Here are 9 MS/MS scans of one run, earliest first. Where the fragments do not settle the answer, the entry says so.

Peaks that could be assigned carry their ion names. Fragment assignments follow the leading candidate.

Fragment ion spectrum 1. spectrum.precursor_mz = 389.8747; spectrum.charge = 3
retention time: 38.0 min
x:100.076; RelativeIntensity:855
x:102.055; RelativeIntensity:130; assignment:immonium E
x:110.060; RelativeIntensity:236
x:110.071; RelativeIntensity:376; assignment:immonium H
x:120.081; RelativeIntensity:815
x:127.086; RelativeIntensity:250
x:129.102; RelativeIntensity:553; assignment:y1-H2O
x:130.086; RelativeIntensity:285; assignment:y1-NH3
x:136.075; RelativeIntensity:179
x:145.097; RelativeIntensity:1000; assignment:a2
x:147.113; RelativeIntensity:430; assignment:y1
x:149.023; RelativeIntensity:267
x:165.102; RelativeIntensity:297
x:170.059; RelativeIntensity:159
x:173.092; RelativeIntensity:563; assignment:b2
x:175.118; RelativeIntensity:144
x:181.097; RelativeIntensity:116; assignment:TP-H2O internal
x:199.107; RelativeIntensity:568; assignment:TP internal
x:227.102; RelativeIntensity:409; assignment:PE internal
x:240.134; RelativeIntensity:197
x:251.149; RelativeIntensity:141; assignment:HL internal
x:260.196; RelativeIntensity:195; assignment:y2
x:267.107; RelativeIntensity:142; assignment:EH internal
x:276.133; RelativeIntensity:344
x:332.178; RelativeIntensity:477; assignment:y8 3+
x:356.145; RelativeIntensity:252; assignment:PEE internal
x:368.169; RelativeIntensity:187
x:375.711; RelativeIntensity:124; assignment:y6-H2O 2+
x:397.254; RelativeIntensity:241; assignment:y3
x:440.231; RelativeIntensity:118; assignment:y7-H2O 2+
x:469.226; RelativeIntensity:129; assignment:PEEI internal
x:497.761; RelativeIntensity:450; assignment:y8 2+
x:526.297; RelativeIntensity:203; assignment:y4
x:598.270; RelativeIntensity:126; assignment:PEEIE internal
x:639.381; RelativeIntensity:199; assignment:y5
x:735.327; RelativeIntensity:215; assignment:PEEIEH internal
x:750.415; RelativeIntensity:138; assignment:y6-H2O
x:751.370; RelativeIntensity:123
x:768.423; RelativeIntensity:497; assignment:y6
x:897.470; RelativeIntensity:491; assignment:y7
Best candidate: ATPEEIEHLK at M+1
P(correct): 99%
Monoisotopic mass: 1165.5979 Da
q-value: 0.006
Protein: Uncharacterized protein (GXM18_15025, A0ABX6J999)
Position in protein: 31-40

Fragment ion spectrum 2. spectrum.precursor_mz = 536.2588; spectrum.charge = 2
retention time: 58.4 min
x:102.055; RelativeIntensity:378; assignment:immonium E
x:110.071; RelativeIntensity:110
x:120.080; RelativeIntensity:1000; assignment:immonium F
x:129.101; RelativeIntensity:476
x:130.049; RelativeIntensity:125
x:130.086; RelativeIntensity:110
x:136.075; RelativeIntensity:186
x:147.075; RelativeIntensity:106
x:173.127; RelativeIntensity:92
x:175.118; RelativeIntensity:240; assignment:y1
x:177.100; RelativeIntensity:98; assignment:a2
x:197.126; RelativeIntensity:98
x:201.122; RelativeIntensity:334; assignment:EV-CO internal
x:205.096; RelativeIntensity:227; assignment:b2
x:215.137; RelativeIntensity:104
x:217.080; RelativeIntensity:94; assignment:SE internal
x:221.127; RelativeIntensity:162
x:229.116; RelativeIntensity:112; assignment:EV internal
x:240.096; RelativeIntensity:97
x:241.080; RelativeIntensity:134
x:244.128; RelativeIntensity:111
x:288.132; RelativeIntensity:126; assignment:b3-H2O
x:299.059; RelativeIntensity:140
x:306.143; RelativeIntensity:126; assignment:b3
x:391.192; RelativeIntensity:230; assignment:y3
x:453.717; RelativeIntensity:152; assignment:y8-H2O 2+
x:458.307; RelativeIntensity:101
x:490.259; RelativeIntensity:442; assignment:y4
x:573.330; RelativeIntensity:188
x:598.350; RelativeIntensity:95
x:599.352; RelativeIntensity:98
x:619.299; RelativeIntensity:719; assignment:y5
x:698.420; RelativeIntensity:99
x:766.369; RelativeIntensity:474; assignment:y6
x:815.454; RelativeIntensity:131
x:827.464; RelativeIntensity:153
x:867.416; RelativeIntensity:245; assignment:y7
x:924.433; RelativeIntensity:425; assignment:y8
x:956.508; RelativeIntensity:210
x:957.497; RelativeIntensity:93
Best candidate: FGTFEVSER
P(correct): 99%
Monoisotopic mass: 1070.5033 Da
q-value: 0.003
Protein: HU family DNA-binding protein (GXM18_22690, A0ABX6JHC0)
Position in protein: 47-55
Cleavage: one end was not made by the enzyme

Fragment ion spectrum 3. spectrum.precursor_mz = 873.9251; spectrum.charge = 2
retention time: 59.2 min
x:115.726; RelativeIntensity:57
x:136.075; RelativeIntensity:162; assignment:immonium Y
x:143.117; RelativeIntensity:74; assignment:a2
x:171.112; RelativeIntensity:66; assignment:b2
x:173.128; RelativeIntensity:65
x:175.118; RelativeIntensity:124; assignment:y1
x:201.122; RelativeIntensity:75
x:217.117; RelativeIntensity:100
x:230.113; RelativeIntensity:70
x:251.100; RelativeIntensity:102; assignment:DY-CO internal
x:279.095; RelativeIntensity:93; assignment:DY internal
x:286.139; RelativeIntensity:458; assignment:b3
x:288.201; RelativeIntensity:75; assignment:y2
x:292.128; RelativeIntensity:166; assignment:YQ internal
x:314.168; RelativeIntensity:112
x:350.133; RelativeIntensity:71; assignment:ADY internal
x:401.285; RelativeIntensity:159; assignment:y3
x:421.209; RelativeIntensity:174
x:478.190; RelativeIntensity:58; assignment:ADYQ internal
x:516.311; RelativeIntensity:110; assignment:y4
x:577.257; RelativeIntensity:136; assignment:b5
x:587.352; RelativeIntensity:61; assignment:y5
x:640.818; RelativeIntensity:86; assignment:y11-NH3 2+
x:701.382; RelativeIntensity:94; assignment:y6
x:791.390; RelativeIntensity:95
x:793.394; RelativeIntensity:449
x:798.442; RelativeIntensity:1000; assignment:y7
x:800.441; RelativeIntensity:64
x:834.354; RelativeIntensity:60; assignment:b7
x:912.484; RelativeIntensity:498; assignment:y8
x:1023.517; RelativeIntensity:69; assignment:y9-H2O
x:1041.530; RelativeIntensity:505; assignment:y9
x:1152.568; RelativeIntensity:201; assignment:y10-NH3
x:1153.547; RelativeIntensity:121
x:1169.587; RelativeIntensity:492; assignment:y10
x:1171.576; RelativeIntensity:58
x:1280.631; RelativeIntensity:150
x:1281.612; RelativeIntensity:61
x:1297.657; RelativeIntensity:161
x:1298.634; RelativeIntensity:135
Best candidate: VADYQQENPNADIIR at M+1
P(correct): 99%
Monoisotopic mass: 1744.8380 Da
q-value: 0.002
Protein: LL-diaminopimelate aminotransferase (dapL, A0ABX6JCH6)
Position in protein: 24-38

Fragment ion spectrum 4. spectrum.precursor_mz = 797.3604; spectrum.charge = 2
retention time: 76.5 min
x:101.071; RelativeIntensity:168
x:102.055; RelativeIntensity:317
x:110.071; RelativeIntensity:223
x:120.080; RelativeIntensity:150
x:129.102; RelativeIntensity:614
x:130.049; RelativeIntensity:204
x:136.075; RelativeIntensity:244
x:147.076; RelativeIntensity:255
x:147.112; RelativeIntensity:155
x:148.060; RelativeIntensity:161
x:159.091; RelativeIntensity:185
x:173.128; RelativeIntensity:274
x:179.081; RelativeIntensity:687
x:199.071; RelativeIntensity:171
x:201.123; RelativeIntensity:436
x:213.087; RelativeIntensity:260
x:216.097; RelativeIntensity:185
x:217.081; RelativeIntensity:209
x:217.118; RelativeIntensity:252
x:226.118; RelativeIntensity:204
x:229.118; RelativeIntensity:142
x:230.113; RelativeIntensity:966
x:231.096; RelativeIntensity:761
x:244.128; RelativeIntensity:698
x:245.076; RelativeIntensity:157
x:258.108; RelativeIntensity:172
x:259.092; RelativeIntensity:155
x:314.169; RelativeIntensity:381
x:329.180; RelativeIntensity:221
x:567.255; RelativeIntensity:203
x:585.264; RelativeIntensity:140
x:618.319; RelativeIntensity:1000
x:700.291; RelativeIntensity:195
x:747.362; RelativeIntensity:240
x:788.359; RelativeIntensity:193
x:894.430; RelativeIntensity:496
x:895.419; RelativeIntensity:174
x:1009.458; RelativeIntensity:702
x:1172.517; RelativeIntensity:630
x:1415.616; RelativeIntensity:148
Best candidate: unidentified

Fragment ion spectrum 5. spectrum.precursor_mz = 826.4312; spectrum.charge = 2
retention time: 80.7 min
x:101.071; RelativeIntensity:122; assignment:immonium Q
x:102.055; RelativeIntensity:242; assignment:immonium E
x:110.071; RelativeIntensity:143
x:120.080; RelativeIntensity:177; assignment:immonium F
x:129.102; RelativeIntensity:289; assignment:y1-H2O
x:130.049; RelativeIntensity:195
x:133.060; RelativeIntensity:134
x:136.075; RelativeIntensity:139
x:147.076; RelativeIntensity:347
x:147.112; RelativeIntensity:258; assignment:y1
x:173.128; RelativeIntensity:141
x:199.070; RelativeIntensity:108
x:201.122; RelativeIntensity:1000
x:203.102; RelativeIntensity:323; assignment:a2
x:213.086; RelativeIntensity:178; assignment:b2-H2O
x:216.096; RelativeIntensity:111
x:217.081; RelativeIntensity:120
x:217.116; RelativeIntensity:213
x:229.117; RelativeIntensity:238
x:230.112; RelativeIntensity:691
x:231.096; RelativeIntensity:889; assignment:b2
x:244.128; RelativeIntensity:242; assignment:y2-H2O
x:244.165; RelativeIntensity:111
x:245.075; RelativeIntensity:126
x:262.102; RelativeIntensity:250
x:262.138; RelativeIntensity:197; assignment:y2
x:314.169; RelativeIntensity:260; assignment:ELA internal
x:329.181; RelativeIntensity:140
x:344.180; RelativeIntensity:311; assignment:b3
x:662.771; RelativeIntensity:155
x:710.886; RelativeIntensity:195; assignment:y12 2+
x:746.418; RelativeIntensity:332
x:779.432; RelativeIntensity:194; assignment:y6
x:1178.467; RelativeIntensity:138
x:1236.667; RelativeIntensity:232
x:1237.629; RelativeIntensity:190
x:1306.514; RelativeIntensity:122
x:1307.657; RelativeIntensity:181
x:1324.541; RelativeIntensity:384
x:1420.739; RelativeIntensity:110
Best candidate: TELASEQIKEFLDK at M+1
P(correct): 90%
Monoisotopic mass: 1649.8512 Da
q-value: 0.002
Protein: GntR family transcriptional regulator (GXM18_20745, A0ABX6JG44)
Position in protein: 86-99

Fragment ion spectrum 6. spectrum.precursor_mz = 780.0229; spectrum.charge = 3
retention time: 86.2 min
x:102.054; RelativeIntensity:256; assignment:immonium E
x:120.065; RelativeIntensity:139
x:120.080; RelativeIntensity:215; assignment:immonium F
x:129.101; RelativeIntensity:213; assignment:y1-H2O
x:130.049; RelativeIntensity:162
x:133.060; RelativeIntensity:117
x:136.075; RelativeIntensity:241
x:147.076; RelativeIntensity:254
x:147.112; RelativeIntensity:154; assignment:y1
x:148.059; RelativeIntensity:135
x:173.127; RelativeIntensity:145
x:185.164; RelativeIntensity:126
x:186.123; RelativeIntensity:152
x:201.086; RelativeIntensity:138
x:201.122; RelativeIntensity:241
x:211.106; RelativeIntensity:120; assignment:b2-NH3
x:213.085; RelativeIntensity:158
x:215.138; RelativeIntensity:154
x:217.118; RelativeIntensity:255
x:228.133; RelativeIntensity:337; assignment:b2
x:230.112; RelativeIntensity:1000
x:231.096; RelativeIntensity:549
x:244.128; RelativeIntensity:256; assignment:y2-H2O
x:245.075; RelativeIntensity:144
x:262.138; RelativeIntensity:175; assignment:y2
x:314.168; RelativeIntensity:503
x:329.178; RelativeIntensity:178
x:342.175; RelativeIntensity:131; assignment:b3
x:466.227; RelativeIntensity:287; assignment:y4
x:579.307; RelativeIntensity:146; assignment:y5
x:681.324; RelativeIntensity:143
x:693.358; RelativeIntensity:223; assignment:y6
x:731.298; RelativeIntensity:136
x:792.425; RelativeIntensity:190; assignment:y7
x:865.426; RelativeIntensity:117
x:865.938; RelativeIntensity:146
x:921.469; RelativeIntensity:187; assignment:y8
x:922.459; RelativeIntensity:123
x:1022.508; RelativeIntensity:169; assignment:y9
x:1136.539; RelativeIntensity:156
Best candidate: VQNPIEEM[+15.9949]DENTEVNLGFDK at M+1
P(correct): 98%
Monoisotopic mass: 2336.0478 Da
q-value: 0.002
Protein: SEC-C domain-containing protein (GXM18_21235, A0ABX6JCP6)
Position in protein: 78-97

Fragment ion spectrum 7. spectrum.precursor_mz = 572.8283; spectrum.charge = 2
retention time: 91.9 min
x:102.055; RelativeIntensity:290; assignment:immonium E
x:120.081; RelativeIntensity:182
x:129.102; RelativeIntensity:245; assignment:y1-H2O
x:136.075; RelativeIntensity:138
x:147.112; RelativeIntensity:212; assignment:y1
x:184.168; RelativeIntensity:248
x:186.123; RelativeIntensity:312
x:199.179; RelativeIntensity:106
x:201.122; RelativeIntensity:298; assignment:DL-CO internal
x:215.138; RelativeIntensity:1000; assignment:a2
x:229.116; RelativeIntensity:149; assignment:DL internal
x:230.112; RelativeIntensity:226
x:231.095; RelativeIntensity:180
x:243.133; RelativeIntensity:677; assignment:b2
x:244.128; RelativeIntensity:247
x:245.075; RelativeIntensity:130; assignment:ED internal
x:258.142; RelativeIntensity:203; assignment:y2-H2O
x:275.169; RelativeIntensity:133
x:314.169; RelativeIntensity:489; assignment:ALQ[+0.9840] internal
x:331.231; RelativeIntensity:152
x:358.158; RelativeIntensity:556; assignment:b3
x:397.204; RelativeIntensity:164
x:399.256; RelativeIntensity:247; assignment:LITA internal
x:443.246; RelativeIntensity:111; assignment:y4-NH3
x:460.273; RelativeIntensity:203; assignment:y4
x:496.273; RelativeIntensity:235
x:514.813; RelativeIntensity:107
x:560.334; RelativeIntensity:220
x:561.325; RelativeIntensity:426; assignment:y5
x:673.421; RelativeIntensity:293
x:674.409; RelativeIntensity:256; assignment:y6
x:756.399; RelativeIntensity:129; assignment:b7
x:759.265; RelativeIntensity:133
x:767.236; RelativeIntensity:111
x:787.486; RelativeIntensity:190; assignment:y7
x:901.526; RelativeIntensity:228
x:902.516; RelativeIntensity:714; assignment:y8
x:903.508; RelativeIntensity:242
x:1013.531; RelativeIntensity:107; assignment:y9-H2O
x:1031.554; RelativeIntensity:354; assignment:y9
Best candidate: IEDLITALQ[+0.9840]K
P(correct): 60%

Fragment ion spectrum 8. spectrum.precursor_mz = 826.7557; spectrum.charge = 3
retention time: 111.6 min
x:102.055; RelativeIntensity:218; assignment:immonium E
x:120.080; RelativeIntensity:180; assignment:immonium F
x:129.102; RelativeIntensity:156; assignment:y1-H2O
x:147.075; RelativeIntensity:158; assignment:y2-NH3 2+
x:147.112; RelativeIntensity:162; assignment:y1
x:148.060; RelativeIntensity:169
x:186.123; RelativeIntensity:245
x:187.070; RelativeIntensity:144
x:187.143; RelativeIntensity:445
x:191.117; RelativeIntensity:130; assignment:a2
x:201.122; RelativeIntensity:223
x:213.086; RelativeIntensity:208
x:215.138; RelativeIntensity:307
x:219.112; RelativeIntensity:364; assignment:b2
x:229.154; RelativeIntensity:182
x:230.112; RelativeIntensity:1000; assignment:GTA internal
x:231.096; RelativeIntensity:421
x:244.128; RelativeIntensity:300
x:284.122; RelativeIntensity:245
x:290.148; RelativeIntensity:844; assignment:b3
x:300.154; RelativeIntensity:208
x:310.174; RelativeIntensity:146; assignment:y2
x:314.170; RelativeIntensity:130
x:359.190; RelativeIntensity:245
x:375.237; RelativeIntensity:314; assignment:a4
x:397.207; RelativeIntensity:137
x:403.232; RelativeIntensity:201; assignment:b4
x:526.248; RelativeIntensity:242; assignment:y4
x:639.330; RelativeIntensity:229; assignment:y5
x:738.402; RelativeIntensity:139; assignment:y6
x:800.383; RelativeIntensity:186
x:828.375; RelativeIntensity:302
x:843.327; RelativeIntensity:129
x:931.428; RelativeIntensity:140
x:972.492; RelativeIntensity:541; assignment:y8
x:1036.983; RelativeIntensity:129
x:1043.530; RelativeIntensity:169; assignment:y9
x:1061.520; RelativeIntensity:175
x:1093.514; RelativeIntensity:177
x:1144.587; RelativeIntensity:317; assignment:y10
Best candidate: FAAIPSTSGTATEVTAFSVITDYK at M+1
P(correct): 90%
Monoisotopic mass: 2476.2373 Da
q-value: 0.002
Protein: Iron-containing alcohol dehydrogenase (GXM18_03900, A0ABX6J7A6)
Position in protein: 131-154

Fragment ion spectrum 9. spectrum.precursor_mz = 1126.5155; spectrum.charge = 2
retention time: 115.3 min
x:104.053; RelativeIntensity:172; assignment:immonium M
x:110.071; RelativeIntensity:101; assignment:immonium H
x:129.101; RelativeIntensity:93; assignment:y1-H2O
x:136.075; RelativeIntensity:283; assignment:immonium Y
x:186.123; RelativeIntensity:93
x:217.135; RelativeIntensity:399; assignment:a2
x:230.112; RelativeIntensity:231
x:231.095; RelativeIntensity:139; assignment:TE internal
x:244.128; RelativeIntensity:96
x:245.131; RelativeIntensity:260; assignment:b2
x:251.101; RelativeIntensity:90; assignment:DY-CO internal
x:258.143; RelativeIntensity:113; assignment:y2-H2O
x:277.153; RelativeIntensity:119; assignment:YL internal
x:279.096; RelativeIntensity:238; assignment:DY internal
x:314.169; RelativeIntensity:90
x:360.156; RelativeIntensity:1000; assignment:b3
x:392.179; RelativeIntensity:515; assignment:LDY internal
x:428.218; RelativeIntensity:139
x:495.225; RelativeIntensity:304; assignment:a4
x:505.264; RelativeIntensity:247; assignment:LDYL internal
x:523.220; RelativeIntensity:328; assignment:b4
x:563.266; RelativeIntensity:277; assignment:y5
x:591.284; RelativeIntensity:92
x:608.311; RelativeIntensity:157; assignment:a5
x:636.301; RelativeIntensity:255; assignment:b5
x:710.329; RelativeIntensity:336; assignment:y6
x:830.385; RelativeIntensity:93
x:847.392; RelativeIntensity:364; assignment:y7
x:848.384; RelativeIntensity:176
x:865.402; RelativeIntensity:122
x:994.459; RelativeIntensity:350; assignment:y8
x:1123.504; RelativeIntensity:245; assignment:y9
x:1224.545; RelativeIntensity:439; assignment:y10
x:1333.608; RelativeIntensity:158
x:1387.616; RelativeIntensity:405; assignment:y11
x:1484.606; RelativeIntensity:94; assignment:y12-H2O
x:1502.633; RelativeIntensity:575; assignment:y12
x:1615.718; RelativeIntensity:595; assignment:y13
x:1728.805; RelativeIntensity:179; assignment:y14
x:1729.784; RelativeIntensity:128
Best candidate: MLDYLLDYTEFHFSAEEK at M+1
P(correct): 99%
Monoisotopic mass: 2250.0191 Da
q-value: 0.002
Protein: Hemerythrin family protein (GXM18_00010, A0ABX6J1R2)
Position in protein: 46-63

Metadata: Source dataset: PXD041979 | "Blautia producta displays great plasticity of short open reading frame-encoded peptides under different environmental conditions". The sample comes from Blautia producta ATCC 27340 = DSM 2950. The digesting enzyme was trypsin. Acquired with HCD fragmentation.